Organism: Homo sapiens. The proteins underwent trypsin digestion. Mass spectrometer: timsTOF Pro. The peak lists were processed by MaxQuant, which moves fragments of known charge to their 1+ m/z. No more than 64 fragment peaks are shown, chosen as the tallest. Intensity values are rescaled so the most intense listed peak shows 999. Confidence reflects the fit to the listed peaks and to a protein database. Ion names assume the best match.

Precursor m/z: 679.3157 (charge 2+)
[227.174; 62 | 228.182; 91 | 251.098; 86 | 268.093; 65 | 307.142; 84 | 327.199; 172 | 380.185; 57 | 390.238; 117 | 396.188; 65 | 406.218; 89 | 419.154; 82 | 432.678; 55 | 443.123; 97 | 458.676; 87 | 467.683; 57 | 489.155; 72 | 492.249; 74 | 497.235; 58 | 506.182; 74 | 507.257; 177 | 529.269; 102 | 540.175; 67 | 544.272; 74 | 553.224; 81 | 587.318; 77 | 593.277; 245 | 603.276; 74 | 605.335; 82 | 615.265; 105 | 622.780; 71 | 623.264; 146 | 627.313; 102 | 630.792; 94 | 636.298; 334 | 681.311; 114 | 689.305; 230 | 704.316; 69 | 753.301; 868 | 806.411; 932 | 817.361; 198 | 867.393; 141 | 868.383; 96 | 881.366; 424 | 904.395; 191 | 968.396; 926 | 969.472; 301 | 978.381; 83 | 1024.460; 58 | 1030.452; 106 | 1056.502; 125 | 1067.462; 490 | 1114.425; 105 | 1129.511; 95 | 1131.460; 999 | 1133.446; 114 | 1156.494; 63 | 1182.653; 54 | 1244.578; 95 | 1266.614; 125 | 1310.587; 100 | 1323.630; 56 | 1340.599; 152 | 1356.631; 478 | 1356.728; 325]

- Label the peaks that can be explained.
  593.277,y5
753.301,y6 +C[+57.0215]
881.366,y7 +Q
968.396,y8 +S
1131.460,y9 +Y
622.780,y10++ +L
227.174,b2 +IL
390.238,b3 +Y
605.335,b5 +SQ
689.305,y6-CH4SO
817.361,y7-CH4SO
432.678,y7-NH3++
904.395,y8-CH4SO
1067.462,y9-CH4SO
1114.425,y9-NH3
587.318,b5-H2O
492.249,internal LYSQ

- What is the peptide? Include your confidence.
  ILYSQC[+57.0215]GDVM[+15.9949]R (99%)

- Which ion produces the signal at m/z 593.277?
  The ion observed at m/z 593.277 is y5. It represents the last 5 residues (GDVMR), charge 1+.

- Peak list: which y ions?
  y5, y6, y7, y8, y9 and y10.